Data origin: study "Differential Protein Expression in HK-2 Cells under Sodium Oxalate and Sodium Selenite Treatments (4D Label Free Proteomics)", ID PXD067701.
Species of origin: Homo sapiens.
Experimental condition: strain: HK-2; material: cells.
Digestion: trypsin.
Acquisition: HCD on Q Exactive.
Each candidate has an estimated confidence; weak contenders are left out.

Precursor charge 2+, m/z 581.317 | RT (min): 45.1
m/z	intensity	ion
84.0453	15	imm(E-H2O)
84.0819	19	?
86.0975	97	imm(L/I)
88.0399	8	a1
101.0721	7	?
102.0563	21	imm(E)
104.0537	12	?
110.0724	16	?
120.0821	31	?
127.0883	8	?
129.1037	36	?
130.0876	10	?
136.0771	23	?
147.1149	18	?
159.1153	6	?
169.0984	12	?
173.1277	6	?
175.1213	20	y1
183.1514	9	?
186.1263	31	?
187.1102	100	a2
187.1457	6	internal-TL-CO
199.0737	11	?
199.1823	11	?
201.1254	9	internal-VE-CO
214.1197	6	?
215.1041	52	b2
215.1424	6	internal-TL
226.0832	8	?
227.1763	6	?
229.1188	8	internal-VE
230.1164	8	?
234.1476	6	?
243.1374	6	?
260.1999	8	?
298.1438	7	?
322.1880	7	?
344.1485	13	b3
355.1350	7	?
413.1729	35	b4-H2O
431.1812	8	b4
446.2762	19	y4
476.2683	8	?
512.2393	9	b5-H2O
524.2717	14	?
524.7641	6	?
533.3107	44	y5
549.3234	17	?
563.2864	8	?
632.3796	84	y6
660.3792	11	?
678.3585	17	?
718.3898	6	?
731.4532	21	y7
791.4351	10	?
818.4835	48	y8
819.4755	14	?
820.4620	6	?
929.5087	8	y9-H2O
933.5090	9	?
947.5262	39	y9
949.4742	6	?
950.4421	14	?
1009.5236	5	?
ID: DVESVVSGTLR (very strong, 99%)
Mods: none
Matched intensity: 58%
Bond coverage: 7 of 10
Neutral mass: 1160.619 Da